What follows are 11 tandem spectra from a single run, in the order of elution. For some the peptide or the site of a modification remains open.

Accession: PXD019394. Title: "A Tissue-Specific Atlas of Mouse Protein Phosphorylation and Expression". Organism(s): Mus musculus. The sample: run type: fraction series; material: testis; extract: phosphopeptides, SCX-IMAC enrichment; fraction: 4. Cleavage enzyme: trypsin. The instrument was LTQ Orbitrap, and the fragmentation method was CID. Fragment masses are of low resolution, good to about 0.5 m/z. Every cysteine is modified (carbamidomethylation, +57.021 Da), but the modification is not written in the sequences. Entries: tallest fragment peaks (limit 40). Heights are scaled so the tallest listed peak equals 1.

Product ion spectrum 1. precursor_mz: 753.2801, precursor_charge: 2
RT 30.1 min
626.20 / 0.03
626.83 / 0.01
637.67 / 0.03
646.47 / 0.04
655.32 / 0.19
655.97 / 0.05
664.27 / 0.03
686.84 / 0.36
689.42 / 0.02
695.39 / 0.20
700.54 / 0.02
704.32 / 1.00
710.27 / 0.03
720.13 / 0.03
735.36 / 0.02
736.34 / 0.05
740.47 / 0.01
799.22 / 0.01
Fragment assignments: 704.32 p-H3PO4 2+; 695.39 y6-NH3
First choice: SS[+79.9663]DGS[+79.9663]LSHEDLAK
Conf.: 15%
Other contenders: S[+79.9663]SDGS[+79.9663]LSHEDLAK (15%); SS[+79.9663]DGSLS[+79.9663]HEDLAK (10%); S[+79.9663]SDGSLS[+79.9663]HEDLAK (10%)

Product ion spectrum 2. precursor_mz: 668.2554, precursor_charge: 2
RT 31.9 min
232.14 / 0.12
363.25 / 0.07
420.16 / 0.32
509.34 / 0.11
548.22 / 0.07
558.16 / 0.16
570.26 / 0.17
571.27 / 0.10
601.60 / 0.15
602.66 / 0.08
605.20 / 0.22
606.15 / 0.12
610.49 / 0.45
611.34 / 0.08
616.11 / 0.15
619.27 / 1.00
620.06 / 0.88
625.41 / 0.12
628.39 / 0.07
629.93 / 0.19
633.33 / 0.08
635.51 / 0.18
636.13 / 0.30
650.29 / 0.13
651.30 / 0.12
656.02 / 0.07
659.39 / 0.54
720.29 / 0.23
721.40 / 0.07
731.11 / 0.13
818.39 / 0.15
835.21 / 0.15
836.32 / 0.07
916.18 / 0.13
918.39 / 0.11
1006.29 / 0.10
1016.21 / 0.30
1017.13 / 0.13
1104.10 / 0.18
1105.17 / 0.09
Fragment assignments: 619.27 p-H3PO4 2+; 659.39 p-H2O 2+; 420.16 y4; 1016.21 y9; 720.29 y7; 605.20 y6; 558.16 y10 2+; 835.21 y8; 616.11 b5; 916.18 b8; 1017.13 y9 isotope; 731.11 b6; 232.14 y2; 509.34 y10-H3PO4 2+; 918.39 y9-H3PO4; 1006.29 b10-H3PO4; 836.32 y8 isotope; 721.40 y7 isotope; 548.22 y5; 363.25 y3
First choice: GYVT[+79.9663]DDGQGMGR
Conf.: 99%
Calculated mass: 1334.4962 Da | Mass error: +0.0 ppm | Matched intensity: 53% | Bond coverage: 9 of 11 | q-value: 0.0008

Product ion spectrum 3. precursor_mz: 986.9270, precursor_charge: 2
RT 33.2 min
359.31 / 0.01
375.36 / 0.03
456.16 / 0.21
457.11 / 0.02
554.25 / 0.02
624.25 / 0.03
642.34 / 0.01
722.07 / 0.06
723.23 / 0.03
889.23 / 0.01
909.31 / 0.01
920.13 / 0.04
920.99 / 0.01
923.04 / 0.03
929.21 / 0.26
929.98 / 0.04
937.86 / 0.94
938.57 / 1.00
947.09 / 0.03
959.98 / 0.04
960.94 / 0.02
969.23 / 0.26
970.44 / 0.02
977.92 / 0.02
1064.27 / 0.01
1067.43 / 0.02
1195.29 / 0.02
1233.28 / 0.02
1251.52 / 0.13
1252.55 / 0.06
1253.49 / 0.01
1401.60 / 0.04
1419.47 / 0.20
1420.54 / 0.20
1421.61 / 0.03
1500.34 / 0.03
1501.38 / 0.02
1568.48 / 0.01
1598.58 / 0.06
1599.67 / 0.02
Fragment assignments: 937.86 p-H3PO4 2+; 456.16 b4-H3PO4; 1420.54 y15 isotope; 1419.47 y15; 1251.52 y13; 1598.58 b16; 722.07 b6; 1252.55 y13 isotope; 1401.60 y15-H2O; 375.36 y3; 723.23 b6 isotope; 624.25 b6-H3PO4; 1599.67 b16 isotope; 457.11 b4-H3PO4 isotope; 889.23 b8-NH3
First choice: [+42.0106]-MRGS[+79.9663]PAPSSASSSASDLSR
Conf.: 90%
Calculated mass: 1971.8357 Da | Mass error: +1.9 ppm | Matched intensity: 51% | Bond coverage: 3 of 18 | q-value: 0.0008

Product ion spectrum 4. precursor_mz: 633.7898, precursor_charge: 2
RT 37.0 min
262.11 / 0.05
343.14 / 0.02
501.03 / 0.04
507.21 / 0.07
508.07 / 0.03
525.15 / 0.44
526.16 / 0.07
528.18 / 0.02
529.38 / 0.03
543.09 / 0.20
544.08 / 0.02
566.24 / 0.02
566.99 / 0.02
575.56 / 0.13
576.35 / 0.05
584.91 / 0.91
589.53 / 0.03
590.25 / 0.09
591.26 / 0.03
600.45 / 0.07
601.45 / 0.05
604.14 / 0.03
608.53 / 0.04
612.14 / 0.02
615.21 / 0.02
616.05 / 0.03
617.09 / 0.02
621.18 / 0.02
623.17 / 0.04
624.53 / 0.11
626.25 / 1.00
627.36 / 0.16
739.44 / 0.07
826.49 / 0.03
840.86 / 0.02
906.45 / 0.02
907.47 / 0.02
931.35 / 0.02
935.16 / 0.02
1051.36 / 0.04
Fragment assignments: 626.25 y6; 584.91 p-H3PO4 2+; 543.09 b6-H3PO4; 627.36 y6 isotope; 624.53 p-H2O 2+; 590.25 y11 2+; 739.44 y7; 262.11 y2; 623.17 b6-H2O; 529.38 y5; 826.49 y8; 544.08 b6-H3PO4 isotope; 343.14 b4-H3PO4; 528.18 b5; 907.47 b10-H3PO4
First choice: SS[+79.9663]ADSLPGPISR
Conf.: 60%
Other contenders: S[+79.9663]SADSLPGPISR (20%); SSADS[+79.9663]LPGPISR (15%)

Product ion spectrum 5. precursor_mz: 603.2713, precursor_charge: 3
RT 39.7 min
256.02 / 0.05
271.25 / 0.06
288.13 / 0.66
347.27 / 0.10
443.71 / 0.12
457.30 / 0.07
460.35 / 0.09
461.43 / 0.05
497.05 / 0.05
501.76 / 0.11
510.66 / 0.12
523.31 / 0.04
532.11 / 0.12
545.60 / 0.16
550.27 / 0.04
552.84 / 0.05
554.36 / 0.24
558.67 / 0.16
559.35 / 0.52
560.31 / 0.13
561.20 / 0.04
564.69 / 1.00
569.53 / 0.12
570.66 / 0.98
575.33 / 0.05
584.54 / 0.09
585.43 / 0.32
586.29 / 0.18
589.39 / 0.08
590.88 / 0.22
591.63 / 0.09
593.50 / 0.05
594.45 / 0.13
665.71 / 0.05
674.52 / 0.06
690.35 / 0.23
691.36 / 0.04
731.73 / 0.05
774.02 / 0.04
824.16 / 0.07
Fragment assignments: 570.66 p-H3PO4 3+; 690.35 y6; 443.71 y8 2+; 510.66 b9 2+ or b10-H3PO4 2+; 347.27 y3; 460.35 y4; 584.54 y15 3+; 589.39 y5; 691.36 y6 isotope
First choice: GS[+79.9663]LSRSSS[+79.9663]PVTELTAR
Conf.: 25%
Other contenders: GSLS[+79.9663]RSSS[+79.9663]PVTELTAR (15%); GS[+79.9663]LSRSS[+79.9663]SPVTELTAR (10%); GS[+79.9663]LSRS[+79.9663]SSPVTELTAR (10%)

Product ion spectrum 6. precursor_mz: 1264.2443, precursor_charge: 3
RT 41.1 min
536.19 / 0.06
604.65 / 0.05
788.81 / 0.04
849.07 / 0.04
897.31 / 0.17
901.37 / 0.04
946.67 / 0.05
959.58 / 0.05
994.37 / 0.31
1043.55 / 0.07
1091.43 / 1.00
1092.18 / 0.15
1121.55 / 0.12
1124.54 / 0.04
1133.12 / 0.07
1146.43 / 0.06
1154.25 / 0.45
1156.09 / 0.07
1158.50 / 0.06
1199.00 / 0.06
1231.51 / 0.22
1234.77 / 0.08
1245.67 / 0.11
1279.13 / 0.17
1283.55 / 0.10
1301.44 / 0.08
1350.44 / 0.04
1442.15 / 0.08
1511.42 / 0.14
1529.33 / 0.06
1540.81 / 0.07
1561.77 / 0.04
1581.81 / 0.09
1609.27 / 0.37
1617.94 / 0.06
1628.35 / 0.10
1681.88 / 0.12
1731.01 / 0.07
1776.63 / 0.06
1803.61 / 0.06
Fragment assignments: 1091.43 y23 2+; 1154.25 y36 3+; 1609.27 y33-H2O 2+ or b17; 994.37 y21 2+; 897.31 y19 2+; 1511.42 b17-H3PO4; 1121.55 y36-H3PO4 3+; 1681.88 y36-H3PO4 2+ or y35 2+; 1245.67 y13; 1628.35 b36 2+; 1442.15 y29 2+; 1301.44 b15-H3PO4; 1540.81 y32-H3PO4 2+; 1731.01 y36 2+; 1803.61 b19; 536.19 y4; 1776.63 y19-NH3; 1124.54 b25-H3PO4 2+
First choice: ASGDPGAGGAS[+79.9663]PRAS[+79.9663]PLPPPPPPPGAEPAGPGSTAAPEYK
Conf.: 75%
Other contenders: AS[+79.9663]GDPGAGGASPRAS[+79.9663]PLPPPPPPPGAEPAGPGSTAAPEYK (10%); AS[+79.9663]GDPGAGGAS[+79.9663]PRASPLPPPPPPPGAEPAGPGSTAAPEYK (5%)

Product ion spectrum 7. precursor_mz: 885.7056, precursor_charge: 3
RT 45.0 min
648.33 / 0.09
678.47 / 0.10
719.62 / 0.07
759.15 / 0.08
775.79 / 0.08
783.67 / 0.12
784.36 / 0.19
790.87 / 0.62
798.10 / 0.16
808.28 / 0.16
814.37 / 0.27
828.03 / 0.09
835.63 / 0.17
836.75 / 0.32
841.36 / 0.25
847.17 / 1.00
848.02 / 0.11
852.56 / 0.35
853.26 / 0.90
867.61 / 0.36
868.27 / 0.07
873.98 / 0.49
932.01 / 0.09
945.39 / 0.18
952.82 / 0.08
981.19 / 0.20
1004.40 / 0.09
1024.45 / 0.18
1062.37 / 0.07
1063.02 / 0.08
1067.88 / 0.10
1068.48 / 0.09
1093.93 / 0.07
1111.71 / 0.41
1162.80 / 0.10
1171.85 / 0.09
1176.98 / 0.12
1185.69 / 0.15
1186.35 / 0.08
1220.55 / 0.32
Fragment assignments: 853.26 p-H3PO4 3+; 1111.71 y20 2+; 867.61 y14 2+; 1220.55 y22 2+; 814.37 y22 3+; 981.19 y17 2+; 784.36 y13 2+; 1024.45 y18 2+; 945.39 y8; 1176.98 y21 2+; 1067.88 y19 2+; 678.47 y11 2+; 648.33 y5; 1004.40 b19 2+; 932.01 y17-H3PO4 2+; 1186.35 b12; 952.82 y16 2+; 1062.37 y20-H3PO4 2+
First choice: TNSMSSSGLGS[+79.9663]PNRSS[+79.9663]PSIICMPK
Conf.: 70%
Other contenders: TNSMSSSGLGS[+79.9663]PNRS[+79.9663]SPSIICMPK (20%)

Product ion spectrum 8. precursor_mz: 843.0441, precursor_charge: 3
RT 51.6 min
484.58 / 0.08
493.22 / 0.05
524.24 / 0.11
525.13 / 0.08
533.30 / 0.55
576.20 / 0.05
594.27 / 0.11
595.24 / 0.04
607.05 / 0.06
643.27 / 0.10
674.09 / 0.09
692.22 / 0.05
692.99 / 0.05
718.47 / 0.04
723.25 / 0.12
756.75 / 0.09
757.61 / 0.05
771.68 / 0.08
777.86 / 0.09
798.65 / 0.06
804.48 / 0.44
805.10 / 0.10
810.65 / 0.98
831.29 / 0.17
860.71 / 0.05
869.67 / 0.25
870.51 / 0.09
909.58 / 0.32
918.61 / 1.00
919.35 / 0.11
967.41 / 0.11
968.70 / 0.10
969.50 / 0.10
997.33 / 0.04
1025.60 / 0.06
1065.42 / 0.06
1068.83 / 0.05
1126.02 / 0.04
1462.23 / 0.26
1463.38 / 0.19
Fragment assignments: 918.61 y17 2+; 810.65 p-H3PO4 3+; 533.30 y10 2+; 909.58 y17-H2O 2+; 869.67 y16 2+ or y17-H3PO4 2+; 723.25 b12-NH3 2+ or b12-H2O 2+; 967.41 y10-H3PO4; 594.27 b5-H3PO4; 968.70 y18 2+ or y9; 643.27 y6; 756.75 y14 2+; 674.09 b5-H2O; 1065.42 y10; 692.22 b5; 493.22 b4-H3PO4; 718.47 y20-H3PO4 3+; 595.24 b5-H3PO4 isotope; 1126.02 y20 2+; 997.33 b8-H2O
First choice: YLS[+79.9663]FTPPEKDGFPSGT[+79.9663]PALNTK
Conf.: 30%
Other contenders: YLS[+79.9663]FTPPEKDGFPSGTPALNT[+79.9663]K (20%); YLSFT[+79.9663]PPEKDGFPSGT[+79.9663]PALNTK (10%); YLSFT[+79.9663]PPEKDGFPSGTPALNT[+79.9663]K (10%)

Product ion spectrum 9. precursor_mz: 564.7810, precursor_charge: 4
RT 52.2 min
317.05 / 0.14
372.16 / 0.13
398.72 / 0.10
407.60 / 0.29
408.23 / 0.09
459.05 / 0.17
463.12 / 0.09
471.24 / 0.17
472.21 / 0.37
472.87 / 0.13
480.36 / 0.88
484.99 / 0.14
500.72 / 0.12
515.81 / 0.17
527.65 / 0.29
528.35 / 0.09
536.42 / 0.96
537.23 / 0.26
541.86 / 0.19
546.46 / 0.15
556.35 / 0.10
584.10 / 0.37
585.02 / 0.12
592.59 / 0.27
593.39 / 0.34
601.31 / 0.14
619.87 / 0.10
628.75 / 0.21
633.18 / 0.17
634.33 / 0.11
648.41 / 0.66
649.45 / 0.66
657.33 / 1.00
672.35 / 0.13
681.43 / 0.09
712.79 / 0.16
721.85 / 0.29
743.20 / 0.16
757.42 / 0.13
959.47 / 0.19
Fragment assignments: 657.33 y12 2+; 536.42 b14 2+; 480.36 y8 2+; 648.41 y12-H2O 2+; 472.21 b12 2+; 721.85 y13 2+; 628.75 y11 2+; 959.47 y8; 459.05 b6; 633.18 y5; 743.20 b10; 317.05 b4; 601.31 b8; 672.35 b9; 757.42 y14 2+; 500.72 b13 2+
First choice: SSAAAAAAAAAEGALLPQTPPS[+79.9663]PR
Conf.: 70%
Other contenders: SSAAAAAAAAAEGALLPQT[+79.9663]PPSPR (25%)

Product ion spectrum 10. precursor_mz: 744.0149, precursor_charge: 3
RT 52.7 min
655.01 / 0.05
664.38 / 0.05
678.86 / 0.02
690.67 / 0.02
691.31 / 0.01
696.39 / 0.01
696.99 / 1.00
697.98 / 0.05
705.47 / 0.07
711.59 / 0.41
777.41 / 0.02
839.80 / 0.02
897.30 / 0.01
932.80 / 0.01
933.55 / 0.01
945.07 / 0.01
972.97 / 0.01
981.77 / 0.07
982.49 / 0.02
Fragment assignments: 696.99 y13 2+; 711.59 p-H3PO4 3+; 981.77 y19 2+; 655.01 y19 3+
First choice: TS[+79.9663]PAGGTWSSVVSGVPRLS[+79.9663]PK
Conf.: 65%
Other contenders: T[+79.9663]SPAGGTWSSVVSGVPRLS[+79.9663]PK (10%)

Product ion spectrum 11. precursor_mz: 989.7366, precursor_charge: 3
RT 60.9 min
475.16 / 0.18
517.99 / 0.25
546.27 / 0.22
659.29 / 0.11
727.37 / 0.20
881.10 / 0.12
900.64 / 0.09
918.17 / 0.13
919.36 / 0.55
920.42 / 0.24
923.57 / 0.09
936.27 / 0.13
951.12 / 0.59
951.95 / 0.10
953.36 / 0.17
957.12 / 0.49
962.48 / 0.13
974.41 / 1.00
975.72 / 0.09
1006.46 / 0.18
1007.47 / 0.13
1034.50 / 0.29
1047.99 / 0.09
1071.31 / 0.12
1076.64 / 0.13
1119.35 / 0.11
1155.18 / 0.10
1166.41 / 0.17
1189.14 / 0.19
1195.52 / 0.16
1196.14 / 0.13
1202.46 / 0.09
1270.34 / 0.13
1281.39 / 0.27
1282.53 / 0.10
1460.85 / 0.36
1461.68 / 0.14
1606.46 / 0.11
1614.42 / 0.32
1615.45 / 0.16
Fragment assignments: 919.36 y9; 957.12 p-H3PO4 3+; 1281.39 y12; 920.42 y9 isotope; 546.27 y6; 1006.46 y10; 475.16 y5; 1166.41 y11; 1195.52 b11-H3PO4; 1007.47 y10 isotope; 659.29 y7; 1155.18 b19 2+; 1282.53 y12 isotope; 975.72 y17 2+ or b17-H3PO4 2+; 1202.46 b20-H2O 2+
First choice: TKS[+79.9663]VSSMSEFES[+79.9663]LLDCSPYLAGGDAR
Conf.: 10%
Other contenders: TKSVS[+79.9663]SMSEFES[+79.9663]LLDCSPYLAGGDAR (10%); TKSVSS[+79.9663]MSEFES[+79.9663]LLDCSPYLAGGDAR (10%); TKS[+79.9663]VS[+79.9663]SMSEFESLLDCSPYLAGGDAR (5%)